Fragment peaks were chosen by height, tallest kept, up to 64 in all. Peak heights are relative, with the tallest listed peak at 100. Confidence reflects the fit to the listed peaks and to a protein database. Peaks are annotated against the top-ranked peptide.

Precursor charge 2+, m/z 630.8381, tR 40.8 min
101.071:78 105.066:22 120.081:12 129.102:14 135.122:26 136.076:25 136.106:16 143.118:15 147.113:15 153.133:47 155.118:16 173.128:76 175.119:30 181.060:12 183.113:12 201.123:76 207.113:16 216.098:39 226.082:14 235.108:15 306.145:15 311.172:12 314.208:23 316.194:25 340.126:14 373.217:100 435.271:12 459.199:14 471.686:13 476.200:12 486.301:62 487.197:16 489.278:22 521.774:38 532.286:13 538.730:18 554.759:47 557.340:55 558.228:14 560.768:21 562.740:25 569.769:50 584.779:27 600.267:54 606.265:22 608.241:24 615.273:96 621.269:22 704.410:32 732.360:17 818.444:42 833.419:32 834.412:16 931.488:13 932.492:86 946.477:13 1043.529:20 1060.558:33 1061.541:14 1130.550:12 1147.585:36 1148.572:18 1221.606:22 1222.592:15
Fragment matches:
373.217  y3
932.492  y8
101.071  imm(Q)
173.128  a2
201.123  b2
486.301  y4
557.340  y5
153.133  y1
818.444  y7
216.098  internal SQ
1147.585  y10
1060.558  y9
704.410  y6
135.122  y1-H2O
136.076  imm(Y)
316.194  y2
1043.529  y9-NH3
136.106  y1-NH3
311.172  b3-H2O
183.113  b2-H2O
120.081  imm(F)
1130.550  y10-NH3
Candidate: LSQNNFALGYK[Label:13C(6)], probability 99%
Mods: a heavy SILAC label on K11 | Chemical formula: C51[13C]6H87N15O17 | Calculated monoisotopic mass: 1259.6606 Da | Mass error: +0.9 ppm | Matched intensity: 50% | Source protein: Non-selective voltage-gated ion channel VDAC3 (Vdac3, Q60931) | Precursor neutral mass: 1259.662 Da | Order not fixed by the main ion series: none

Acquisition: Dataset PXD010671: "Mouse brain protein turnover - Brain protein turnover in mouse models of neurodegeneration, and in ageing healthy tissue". The sample under study is from Mus musculus. The digestion used trypsin. Note that the data were acquired on Q Exactive with HCD fragmentation.